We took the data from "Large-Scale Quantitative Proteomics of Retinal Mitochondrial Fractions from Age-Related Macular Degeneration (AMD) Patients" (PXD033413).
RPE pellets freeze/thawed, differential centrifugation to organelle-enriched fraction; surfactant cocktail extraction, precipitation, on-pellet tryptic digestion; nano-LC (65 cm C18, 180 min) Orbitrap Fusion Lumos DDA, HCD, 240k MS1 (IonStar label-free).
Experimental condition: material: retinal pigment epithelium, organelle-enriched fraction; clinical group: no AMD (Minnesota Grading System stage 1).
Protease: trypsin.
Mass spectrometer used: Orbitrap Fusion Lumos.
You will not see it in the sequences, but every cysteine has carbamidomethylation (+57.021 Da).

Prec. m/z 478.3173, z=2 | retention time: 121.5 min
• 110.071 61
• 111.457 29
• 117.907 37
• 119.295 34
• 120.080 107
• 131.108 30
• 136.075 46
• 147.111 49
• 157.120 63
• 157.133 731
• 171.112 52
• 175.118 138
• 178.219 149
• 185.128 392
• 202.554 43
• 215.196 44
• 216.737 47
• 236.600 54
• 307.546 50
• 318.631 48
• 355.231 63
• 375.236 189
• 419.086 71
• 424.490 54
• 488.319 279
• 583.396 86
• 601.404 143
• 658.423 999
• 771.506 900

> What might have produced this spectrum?
ALLGLLSLR (0.99)

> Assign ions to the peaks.
157.133 (a2), 171.112 (int LG), 175.118 (y1), 185.128 (b2), 355.231 (b4), 375.236 (y3), 488.319 (y4), 583.396 (y5-H2O), 601.404 (y5), 658.423 (y6), 771.506 (y7)